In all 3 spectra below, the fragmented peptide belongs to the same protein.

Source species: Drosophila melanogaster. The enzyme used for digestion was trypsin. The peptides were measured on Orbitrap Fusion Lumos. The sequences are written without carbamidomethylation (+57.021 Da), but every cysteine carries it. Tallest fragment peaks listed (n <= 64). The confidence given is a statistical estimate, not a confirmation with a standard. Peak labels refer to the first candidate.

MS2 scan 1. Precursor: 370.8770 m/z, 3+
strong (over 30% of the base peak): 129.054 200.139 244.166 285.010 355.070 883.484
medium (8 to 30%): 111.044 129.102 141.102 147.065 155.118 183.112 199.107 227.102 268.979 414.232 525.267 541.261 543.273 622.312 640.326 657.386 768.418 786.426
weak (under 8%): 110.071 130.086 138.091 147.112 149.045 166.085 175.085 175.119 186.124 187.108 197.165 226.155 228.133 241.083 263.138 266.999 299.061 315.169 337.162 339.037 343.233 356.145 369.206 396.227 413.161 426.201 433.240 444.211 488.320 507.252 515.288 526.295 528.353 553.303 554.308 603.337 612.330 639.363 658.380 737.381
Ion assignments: 147.112 (y1); 244.166 (y2); 343.233 (y3); 528.353 (y5); 657.386 (y6); 786.426 (y7); 883.484 (y8); 228.133 (b2); 129.102 (y1-H2O); 130.086 (y1-NH3); 226.155 (y2-H2O); 768.418 (y7-H2O); 433.240 (y8-H2O++); 200.139 (a2); 356.145 (PEE internal); 413.161 (PEEG internal); 414.232 (EGKV internal); 541.261 (PEEGK internal); 640.326 (PEEGKV internal)
Hits: {"NLPEEGKVPK": 0.99}

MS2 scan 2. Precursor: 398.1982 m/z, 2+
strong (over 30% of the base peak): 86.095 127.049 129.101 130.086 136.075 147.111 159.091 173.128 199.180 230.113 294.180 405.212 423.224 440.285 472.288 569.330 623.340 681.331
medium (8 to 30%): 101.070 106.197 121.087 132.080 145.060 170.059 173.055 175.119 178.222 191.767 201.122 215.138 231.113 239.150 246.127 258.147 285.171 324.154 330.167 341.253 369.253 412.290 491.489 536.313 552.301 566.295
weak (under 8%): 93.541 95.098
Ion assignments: 147.111 (y1); 294.180 (y2); 423.224 (y3); 536.313 (y4); 623.340 (y5); 173.055 (b2); 129.101 (y1-H2O); 130.086 (y1-NH3); 405.212 (y3-H2O); 145.060 (a2); 330.167 (SLE internal); 86.095 (imm. L/I)
Hits: {"GDSLEFK": 0.98}

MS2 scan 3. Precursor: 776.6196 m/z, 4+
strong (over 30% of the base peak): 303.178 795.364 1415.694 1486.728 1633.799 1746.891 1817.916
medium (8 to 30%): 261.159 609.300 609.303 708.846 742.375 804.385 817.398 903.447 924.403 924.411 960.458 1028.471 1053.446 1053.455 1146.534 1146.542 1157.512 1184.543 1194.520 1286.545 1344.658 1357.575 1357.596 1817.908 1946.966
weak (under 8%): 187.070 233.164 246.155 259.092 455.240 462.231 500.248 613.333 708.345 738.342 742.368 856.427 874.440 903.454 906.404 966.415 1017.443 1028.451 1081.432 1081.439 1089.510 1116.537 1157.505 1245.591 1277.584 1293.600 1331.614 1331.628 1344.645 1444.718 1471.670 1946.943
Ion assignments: 303.178 (y2); 1116.537 (y9); 1245.591 (y10); 1344.645 (y11); 1415.694 (y12); 708.345 (y12++); 1486.728 (y13); 1633.799 (y14); 817.398 (y14++); 1746.891 (y15); 1817.916 (y16); 1946.966 (y17); 500.248 (b4); 613.333 (b5); 742.375 (b6); 856.427 (b7); 1028.471 (b9); 1157.505 (b10); 1286.545 (b11); 1357.596 (b12); 1293.600 (y23-H2O++); 233.164 (LF-CO internal); 259.092 (EE internal); 261.159 (LF internal)
Hits: {"DRLDLENGDEEALFAAVERPSTEQDQR": 0.99}
Probably co-isolated: AFVHWYVGEGMEEGEFSEAR, charge 3, m/z 777.34; its peaks: 246.155 (y2); 455.240 (b4); 462.231 (y4); 609.300 (y5); 738.342 (y6); 795.364 (y7); 804.385 (b6); 903.454 (b7); 924.411 (y8); 1053.455 (y9); 1146.542 (b10); 1277.584 (b11)

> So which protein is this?
Ataxin-2 homolog (Atx2, Q8SWR8).

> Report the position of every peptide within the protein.
NLPEEGKVPK (108-117), GDSLEFK (219-225), DRLDLENGDEEALFAAVERPSTEQDQR (246-272).

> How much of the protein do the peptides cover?
44 of 1084 residues; coverage 4%.